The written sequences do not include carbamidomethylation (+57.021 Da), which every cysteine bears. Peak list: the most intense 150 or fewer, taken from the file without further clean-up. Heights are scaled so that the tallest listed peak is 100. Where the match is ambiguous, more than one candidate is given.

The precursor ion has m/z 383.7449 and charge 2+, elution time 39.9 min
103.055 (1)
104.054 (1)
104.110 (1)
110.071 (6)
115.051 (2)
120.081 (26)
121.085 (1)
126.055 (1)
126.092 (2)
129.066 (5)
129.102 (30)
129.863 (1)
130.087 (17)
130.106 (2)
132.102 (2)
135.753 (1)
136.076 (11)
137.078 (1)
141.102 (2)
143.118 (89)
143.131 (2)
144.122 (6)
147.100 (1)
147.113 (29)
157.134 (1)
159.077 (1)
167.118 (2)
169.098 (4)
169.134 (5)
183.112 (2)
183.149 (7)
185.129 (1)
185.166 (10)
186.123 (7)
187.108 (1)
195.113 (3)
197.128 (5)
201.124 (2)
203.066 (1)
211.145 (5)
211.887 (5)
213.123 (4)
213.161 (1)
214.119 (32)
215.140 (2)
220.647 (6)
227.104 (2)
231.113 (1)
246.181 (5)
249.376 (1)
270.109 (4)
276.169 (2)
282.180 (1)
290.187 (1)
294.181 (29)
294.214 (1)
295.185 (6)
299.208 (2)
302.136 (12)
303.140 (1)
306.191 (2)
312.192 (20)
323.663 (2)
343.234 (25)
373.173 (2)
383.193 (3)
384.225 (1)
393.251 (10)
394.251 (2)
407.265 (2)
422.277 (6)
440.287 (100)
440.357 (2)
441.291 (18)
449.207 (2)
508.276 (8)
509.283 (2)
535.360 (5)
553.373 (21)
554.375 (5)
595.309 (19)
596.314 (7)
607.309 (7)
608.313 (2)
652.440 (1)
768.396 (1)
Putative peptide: GGVLPPVK
Posterior probability: 99%
PTMs: none
Explained intensity: 49%
Backbone bonds with an ion: 6 of 7
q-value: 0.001
Protein: Probable butyrate kinase (buk2, Q181W4)
Stretches of unproven order: none
Ion assignments:
  115.051 b2
  129.102 y1-H2O
  130.087 y1-NH3
  130.106 y1-H2O M+1
  147.113 y1
  186.123 a3
  214.119 b3
  220.647 y4++
  246.181 y2
  294.181 int. PPV
  295.185 int. PPV M+1
  343.234 y3
  407.265 int. VLPP
  422.277 y4-H2O
  440.287 y4
  441.291 y4 M+1
  553.373 y5
  554.375 y5 M+1
  652.440 y6

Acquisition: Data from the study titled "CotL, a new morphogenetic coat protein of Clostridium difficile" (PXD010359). Sample organism: Clostridioides difficile 630. Conditions of this sample: strain: 630; material: spores; extract: total spore proteins, urea 8 M. Digestion: trypsin. Spectra were recorded on Q Exactive HF using HCD fragmentation.